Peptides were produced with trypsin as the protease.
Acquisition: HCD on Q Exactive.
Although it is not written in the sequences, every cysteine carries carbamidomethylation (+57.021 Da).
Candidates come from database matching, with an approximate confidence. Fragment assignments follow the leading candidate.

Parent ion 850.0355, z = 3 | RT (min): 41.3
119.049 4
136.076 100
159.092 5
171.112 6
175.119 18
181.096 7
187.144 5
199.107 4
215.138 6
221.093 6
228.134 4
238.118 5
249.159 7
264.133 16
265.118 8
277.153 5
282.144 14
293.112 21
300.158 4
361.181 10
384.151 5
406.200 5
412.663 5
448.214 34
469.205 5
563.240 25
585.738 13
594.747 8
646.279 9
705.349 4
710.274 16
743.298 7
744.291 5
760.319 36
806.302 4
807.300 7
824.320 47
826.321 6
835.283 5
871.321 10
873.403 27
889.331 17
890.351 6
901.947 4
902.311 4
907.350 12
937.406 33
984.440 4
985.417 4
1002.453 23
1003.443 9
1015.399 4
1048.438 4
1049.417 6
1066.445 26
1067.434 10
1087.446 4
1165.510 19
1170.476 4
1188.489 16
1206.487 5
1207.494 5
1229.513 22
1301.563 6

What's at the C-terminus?
R, that is, arginine.

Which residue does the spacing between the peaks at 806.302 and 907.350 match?
The gap amounts to 101.048; the matching residue is threonine (T) at residue mass 101.048.

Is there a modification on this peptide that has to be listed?
Yes (oxidation on M6 and oxidation on M17).

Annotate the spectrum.
175.119  y1
361.181  y3
181.096  y3^2+
448.214  y4
563.240  y5
710.274  y6
824.320  y7
412.663  y7^2+
937.406  y8
469.205  y8^2+
1066.445  y9
1229.513  y10
221.093  b2
384.151  b3
806.302  b7
907.350  b8
1206.487  b11
646.279  y6-CH4SO
760.319  y7-CH4SO
807.300  y7-NH3
873.403  y8-CH4SO
1002.453  y9-CH4SO
1048.438  y9-H2O
1049.417  y9-NH3
1165.510  y10-CH4SO
889.331  b8-H2O
1087.446  b10-H2O
1188.489  b11-H2O
1301.563  b12-H2O
171.112  internal TP-CO
187.144  internal TL-CO
199.107  internal TP
215.138  internal TL
228.134  internal LN
249.159  internal LY-CO
265.118  internal YE-CO
277.153  internal LY
282.144  internal TTP-H2O
293.112  internal YE
300.158  internal TTP
406.200  internal LYE
705.349  internal PTTLYE
136.076  imm. Y
1207.494  b11 M+1

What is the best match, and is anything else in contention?
YGYSSM[+15.9949]TTPTTLYELNM[+15.9949]DSGER, 99%